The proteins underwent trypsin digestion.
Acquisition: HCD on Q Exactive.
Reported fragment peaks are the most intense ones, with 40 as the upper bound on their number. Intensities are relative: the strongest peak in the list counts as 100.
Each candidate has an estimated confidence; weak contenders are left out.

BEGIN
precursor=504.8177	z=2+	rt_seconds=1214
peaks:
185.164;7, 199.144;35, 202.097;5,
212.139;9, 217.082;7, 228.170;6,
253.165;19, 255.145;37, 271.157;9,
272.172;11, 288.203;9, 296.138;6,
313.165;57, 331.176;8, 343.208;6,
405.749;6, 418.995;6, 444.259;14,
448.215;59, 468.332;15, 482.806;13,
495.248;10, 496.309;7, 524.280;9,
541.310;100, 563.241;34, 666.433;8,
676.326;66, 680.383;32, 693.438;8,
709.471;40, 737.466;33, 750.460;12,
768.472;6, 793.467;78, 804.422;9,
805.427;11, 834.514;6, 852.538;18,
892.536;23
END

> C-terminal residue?
R, that is, arginine.

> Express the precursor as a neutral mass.
1007.621 Da, calculated as (m/z − 1.00728) × 2.

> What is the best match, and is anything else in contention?
VVLRPTAPR 90%

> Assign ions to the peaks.
541.310 → y5
793.467 → y7-17
709.471 → a7
255.145 → y2-17
199.144 → b2
737.466 → b7
680.383 → y6-17
892.536 → y8-17
468.332 → b4
444.259 → y4
272.172 → y2
524.280 → y5-17
271.157 → y5^2
666.433 → b6
496.309 → precursor-17^2
405.749 → y7^2
834.514 → b8
343.208 → y3